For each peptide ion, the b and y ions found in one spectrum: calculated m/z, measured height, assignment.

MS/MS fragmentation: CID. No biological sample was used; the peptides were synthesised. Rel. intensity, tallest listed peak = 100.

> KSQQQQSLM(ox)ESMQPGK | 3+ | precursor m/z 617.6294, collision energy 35
[204.134,3] y2
[215.126,1] y4 2+
[216.134,1] b2
[280.647,2] y5 2+
[300.659,2] b5 2+
[301.187,36] y3
[324.163,2] y6 2+
[344.193,3] b3
[429.246,9] y4
[462.202,15] y8 2+
[464.746,5] b8 2+
[472.251,7] b4
[518.744,14] y9 2+
[538.264,14] b9 2+
[560.286,25] y5
[562.260,7] y10 2+
[600.310,59] b5
[602.785,46] b10 2+
[626.289,3] y11 2+
[646.301,11] b11 2+
[647.318,16] y6
[690.318,8] y12 2+
[711.821,4] b12 2+
[728.369,9] b6
[754.348,7] y13 2+
[775.851,100] b13 2+
[776.361,100] y7
[815.401,10] b7
[818.377,6] y14 2+
[824.377,8] b14 2+
[852.888,35] b15 2+
[861.893,14] y15 2+
[923.396,21] y8
[928.485,10] b8
[1036.480,3] y9
[1075.520,1] b9
[1123.512,1] y10
[1204.563,1] b10
[1291.595,1] b11
[1422.635,1] b12
[1507.688,1] y13

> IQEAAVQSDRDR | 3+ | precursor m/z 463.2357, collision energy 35
[175.119,1] y1
[223.627,1] y3 2+
[242.150,11] b2
[281.141,1] y4 2+
[290.146,1] y2
[324.657,1] y5 2+
[371.193,4] b3
[388.686,1] y6 2+
[438.220,2] y7 2+
[442.230,1] b4
[446.247,1] y3
[473.739,2] y8 2+
[509.257,7] y9 2+
[513.267,1] b5
[549.781,1] b10 2+
[561.274,1] y4
[573.779,100] y10 2+
[607.294,2] b11 2+
[612.335,1] b6
[637.808,10] y11 2+
[648.306,1] y5
[740.394,1] b7
[776.365,1] y6
[875.433,1] y7
[942.453,1] b9

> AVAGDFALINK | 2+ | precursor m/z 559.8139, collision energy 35
[171.113,12] b2
[242.150,7] b3
[261.156,40] y2
[279.684,1] y5 2+
[299.171,3] b4
[353.218,1] y6 2+
[374.240,33] y3
[410.732,2] y7 2+
[414.198,9] b5
[439.243,1] y8 2+
[474.761,41] y9 2+
[487.324,24] y4
[524.295,8] y10 2+
[632.304,15] b7
[705.429,17] y6
[745.388,28] b8
[820.456,9] y7
[858.472,45] b9
[877.478,31] y8
[948.515,100] y9
[972.515,5] b10
[1047.583,1] y10

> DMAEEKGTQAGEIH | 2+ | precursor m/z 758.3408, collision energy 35
[247.075,8] b2
[269.161,19] y2
[318.112,10] b3
[378.188,1] y7 2+
[381.160,1] b7 2+
[398.203,5] y3
[447.154,11] b4
[455.225,19] y4
[470.746,6] y9 2+
[495.713,1] b9 2+
[526.262,37] y5
[531.232,3] b10 2+
[535.267,12] y10 2+
[559.743,3] b11 2+
[576.197,19] b5
[599.789,7] y11 2+
[624.264,4] b12 2+
[635.307,40] y12 2+
[654.321,8] y6
[700.827,100] y13 2+
[704.292,26] b6
[761.313,1] b7
[812.390,98] y8
[862.361,10] b8
[940.485,46] y9
[990.420,17] b9
[1061.457,15] b10
[1069.527,31] y10
[1118.478,5] b11
[1198.570,10] y11
[1247.521,37] b12
[1269.607,6] y12
[1360.605,61] b13

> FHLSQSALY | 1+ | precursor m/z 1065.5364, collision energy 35
[366.202,1] y3
[398.219,7] b3
[453.234,1] y4
[485.251,2] b4
[581.293,1] y5
[613.309,8] b5
[668.325,2] y6
[700.341,8] b6
[771.378,34] b7
[781.409,2] y7
[884.462,100] b8
[918.468,2] y8

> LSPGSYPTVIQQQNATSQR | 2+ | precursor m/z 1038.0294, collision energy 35
[303.178,1] y2
[390.210,1] y3
[442.230,1] b5
[491.257,2] y4
[562.294,1] y5
[587.302,3] y10 2+
[605.293,3] b6
[636.836,1] y11 2+
[676.337,2] y6
[687.360,1] y12 2+
[702.346,1] b7
[735.887,3] y13 2+
[803.393,1] b8
[804.396,3] y7
[817.418,4] y14 2+
[860.934,1] y15 2+
[889.445,1] y16 2+
[902.462,3] b9
[932.454,4] y8
[937.971,100] y17 2+
[981.487,2] y18 2+
[1015.546,4] b10
[1060.513,8] y9
[1143.604,1] b11
[1173.597,11] y10
[1271.663,1] b12
[1272.666,2] y11
[1373.713,1] y12
[1399.722,1] b13
[1470.766,20] y13
[1513.765,1] b14
[1584.802,1] b15
[1633.829,1] y14
[1685.849,1] b16
[1720.861,1] y15
[1772.881,1] b17
[1777.883,1] y16
[1874.936,1] y17
[1900.940,1] b18

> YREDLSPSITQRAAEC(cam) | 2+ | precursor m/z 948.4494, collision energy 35
[308.091,1] y2
[320.172,6] b2
[379.128,1] y3
[449.214,6] b3
[450.165,1] y4
[518.248,1] y9 2+
[531.267,1] b9 2+
[564.241,89] b4
[581.791,1] b10 2+
[606.266,4] y5
[610.290,1] y11 2+
[677.325,11] b5
[723.870,20] b12 2+
[724.346,20] y13 2+
[734.325,5] y6
[759.389,5] b13 2+
[764.357,15] b6
[794.908,14] b14 2+
[835.373,12] y7
[859.429,94] b15 2+
[861.410,2] b7
[866.918,5] y15 2+
[948.442,1] b8
[948.457,1] y8
[1035.489,5] y9
[1061.526,11] b9
[1132.542,47] y10
[1162.574,4] b10
[1219.574,28] y11
[1290.632,5] b11
[1332.658,100] y12
[1446.734,1] b12
[1447.685,8] y13
[1576.727,8] y14
[1588.808,1] b14

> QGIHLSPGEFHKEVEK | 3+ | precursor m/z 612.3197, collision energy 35
[186.087,3] b2
[275.161,1] b5 2+
[276.155,3] y2
[299.171,7] b3
[318.677,2] b6 2+
[367.203,9] b7 2+
[375.224,12] y3
[385.214,24] y6 2+
[436.230,6] b4
[458.748,100] y7 2+
[504.266,21] y4
[523.269,8] y8 2+
[549.314,15] b5
[602.299,17] b11 2+
[632.361,21] y5
[636.346,3] b6
[643.822,77] y11 2+
[666.346,2] b12 2+
[700.364,75] y12 2+
[730.868,2] b13 2+
[733.399,3] b7
[768.894,28] y13 2+
[769.420,57] y6
[780.402,4] b14 2+
[790.421,3] b8
[825.436,15] y14 2+
[844.923,48] b15 2+
[853.947,12] y15 2+
[916.489,7] y7
[919.463,2] b9
[1045.531,4] y8
[1066.532,2] b10
[1102.553,1] y9
[1199.605,1] y10
[1286.638,1] y11

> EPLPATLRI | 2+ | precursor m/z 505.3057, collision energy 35
[227.103,1] b2
[251.671,1] y4 2+
[288.203,14] y2
[335.716,100] y6 2+
[340.187,5] b3
[392.258,47] y7 2+
[401.287,18] y3
[437.239,1] b4
[439.758,6] b8 2+
[440.784,4] y8 2+
[502.335,1] y4
[573.372,12] y5
[609.324,1] b6
[670.425,61] y6
[722.408,1] b7
[783.509,3] y7
[878.509,1] b8
[880.561,1] y8

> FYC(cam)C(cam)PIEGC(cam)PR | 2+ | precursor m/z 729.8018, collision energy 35
[272.172,8] y2
[311.139,8] b2
[366.179,1] y6 2+
[414.705,2] y7 2+
[432.202,7] y3
[471.170,37] b3
[489.224,40] y4
[494.721,5] y8 2+
[574.736,64] y9 2+
[618.266,22] y5
[631.200,20] b4
[656.268,12] y10 2+
[828.403,100] y7
[841.337,13] b6
[970.380,19] b7
[988.434,57] y8
[1027.401,5] b8
[1148.465,24] y9
[1187.432,11] b9
[1284.485,4] b10
[1311.528,1] y10

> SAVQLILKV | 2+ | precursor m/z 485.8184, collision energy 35
[159.076,1] b2
[236.678,1] y4 2+
[246.181,6] y2
[258.145,2] b3
[293.220,1] y5 2+
[357.250,1] y6 2+
[359.265,3] y3
[386.203,3] b4
[406.784,3] y7 2+
[427.279,100] b8 2+
[442.302,1] y8 2+
[472.349,2] y4
[499.287,7] b5
[585.433,1] y5
[612.372,25] b6
[713.492,2] y6
[725.456,28] b7
[812.560,2] y7
[853.551,16] b8

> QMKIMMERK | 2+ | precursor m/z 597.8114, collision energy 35
[251.146,4] b4 2+
[260.106,6] b2
[303.214,33] y2
[316.667,1] b5 2+
[382.187,6] b6 2+
[388.201,11] b3
[404.214,1] y6 2+
[432.257,7] y3
[468.262,27] y7 2+
[501.285,13] b4
[524.759,100] b8 2+
[533.782,94] y8 2+
[563.297,57] y4
[632.326,4] b5
[694.337,47] y5
[763.366,3] b6
[807.422,28] y6
[892.409,14] b7
[935.516,28] y7
[1048.510,20] b8
[1066.557,27] y8

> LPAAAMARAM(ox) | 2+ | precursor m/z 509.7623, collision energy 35
[166.053,3] y1
[211.144,8] b2
[237.090,3] y2
[282.181,8] b3
[298.138,1] y5 2+
[333.657,1] y6 2+
[353.218,13] b4
[369.175,1] y7 2+
[391.721,1] b8 2+
[393.191,8] y3
[404.694,2] y8 2+
[424.255,12] b5
[427.239,3] b9 2+
[453.220,100] y9 2+
[464.229,24] y4
[555.296,7] b6
[595.269,36] y5
[626.333,3] b7
[666.306,39] y6
[737.343,22] y7
[782.434,4] b8
[808.380,28] y8
[853.471,3] b9
[905.433,3] y9